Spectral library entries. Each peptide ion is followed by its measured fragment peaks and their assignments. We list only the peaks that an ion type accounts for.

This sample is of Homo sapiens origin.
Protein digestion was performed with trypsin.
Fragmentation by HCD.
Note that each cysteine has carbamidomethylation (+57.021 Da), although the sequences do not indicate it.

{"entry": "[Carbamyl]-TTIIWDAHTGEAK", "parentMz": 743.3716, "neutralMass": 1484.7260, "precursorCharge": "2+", "ions": {"110.07": [13, "imm. H"], "129.10": [29, "y1-H2O"], "130.09": [13, "y1-NH3"], "147.11": [20, "y1"], "159.09": [10, "imm. W"], "187.14": [13, "TI-CO internal"], "197.13": [39, "TI-H2O internal"], "201.12": [8, "y2-NH3"], "215.14": [12, "TI internal"], "218.15": [19, "y2"], "228.10": [68, "b2-H2O"], "246.11": [28, "b2"], "331.20": [24, "a3"], "341.18": [56, "b3-H2O"], "359.19": [97, "b3"], "472.28": [24, "b4"], "505.26": [16, "y5"], "507.73": [14, "y9 2+"], "564.28": [26, "y10 2+"], "620.82": [10, "y11 2+"], "642.32": [15, "y6"], "671.34": [8, "y12 2+"], "713.36": [28, "y7"], "828.38": [46, "y8"], "996.45": [9, "y9-H2O"], "1014.46": [100, "y9"], "1127.54": [64, "y10"], "1240.64": [9, "y11"]}}
ID confidence: 99%

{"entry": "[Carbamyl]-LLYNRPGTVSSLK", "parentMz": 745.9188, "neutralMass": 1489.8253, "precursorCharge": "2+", "ions": {"129.10": [84, "a1"], "130.09": [40, "y1-NH3"], "136.08": [45, "imm. Y"], "147.11": [100, "y1"], "157.10": [63, "b1"], "242.19": [10, "a2"], "260.20": [37, "y2"], "270.18": [57, "b2"], "347.23": [23, "y3"], "434.26": [33, "y4"], "611.33": [26, "y11 2+"], "659.36": [8, "y12-NH3 2+"], "667.87": [42, "y12 2+"], "703.39": [33, "b5"], "736.91": [41, "prec-H2O 2+"], "737.41": [83, "prec-NH3 2+"], "788.45": [36, "y8"], "958.51": [12, "b8"], "1029.58": [9, "a9"], "1041.56": [8, "y10-NH3"], "1057.57": [24, "b9"], "1058.58": [28, "b9 isotope"], "1144.61": [18, "b10"], "1213.62": [15, "b11-H2O"], "1221.65": [29, "y11"], "1231.63": [36, "b11"], "1316.73": [21, "y12-H2O"], "1344.72": [40, "b12"]}}
ID confidence: 99%

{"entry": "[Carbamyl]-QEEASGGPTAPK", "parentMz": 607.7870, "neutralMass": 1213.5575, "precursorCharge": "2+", "ions": {"129.10": [22, "y1-H2O"], "130.09": [7, "y1-NH3"], "144.08": [26, "a1"], "147.11": [18, "y1"], "172.07": [64, "b1"], "199.11": [7, "PT internal"], "226.15": [15, "y2-H2O"], "241.08": [12, "EE-H2O internal"], "244.17": [100, "y2"], "259.09": [8, "EE internal"], "284.09": [36, "b2-NH3"], "301.11": [25, "b2"], "312.12": [4, "EEA-H2O internal"], "315.20": [23, "y3"], "330.13": [11, "EEA internal"], "413.13": [27, "b3-NH3"], "430.16": [21, "b3"], "484.17": [8, "b4-NH3"], "501.19": [11, "b4"], "513.30": [14, "y5"], "570.32": [17, "y6"], "627.35": [37, "y7"], "714.38": [59, "y8"], "767.41": [6, "y9-H2O"], "785.42": [46, "y9"], "914.46": [29, "y10"], "1025.50": [6, "y11-H2O"], "1043.50": [31, "y11"]}}
ID confidence: 99%